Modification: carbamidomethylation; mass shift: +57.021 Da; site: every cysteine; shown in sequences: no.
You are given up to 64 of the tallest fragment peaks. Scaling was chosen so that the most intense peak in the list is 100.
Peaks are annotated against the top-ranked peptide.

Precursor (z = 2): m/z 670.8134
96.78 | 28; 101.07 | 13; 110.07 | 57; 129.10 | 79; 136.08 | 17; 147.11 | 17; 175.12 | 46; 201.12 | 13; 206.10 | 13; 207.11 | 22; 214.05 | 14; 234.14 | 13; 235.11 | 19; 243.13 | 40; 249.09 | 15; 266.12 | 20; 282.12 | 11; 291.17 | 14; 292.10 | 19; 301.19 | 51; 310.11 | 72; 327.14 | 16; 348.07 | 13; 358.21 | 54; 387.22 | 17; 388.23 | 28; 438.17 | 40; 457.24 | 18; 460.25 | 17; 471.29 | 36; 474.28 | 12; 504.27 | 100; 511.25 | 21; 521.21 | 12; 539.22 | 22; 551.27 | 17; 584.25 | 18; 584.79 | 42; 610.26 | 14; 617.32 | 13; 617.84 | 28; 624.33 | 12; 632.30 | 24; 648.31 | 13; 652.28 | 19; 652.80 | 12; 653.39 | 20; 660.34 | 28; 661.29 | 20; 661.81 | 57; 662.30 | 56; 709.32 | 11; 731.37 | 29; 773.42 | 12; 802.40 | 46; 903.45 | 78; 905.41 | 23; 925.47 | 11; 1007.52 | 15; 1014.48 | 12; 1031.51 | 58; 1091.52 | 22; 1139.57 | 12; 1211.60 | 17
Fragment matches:
y8 903.45
b3 310.11
y9 1031.51
prec-H2O++ 661.81
H immonium 110.07
prec-NH3++ 662.30
y1 175.12
y7 802.40
y10++ 584.79
b4 438.17
y6 731.37
y3 388.23
y5 632.30
b5 539.22
internal HQ 266.12
b3-H2O 292.10
b6 610.26
Q immonium 101.07
b5-H2O 521.21
y9-NH3 1014.48
b7 709.32
a3 282.12
Possible peptides:
1. DGHQTAVEDVNR [confident]
PTMs: none | Matched intensity: 44% | Bond coverage: 8 of 11 | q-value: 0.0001 | Neutral mass: 1339.612 Da | Stretches of unproven order: D1-G2, E8-D9, V10-N11

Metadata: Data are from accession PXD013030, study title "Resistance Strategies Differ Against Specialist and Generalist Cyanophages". Sample details: organism: Synechococcus; treatment: cyanophage infection. Enzyme: trypsin. These are HCD spectra acquired on Q Exactive.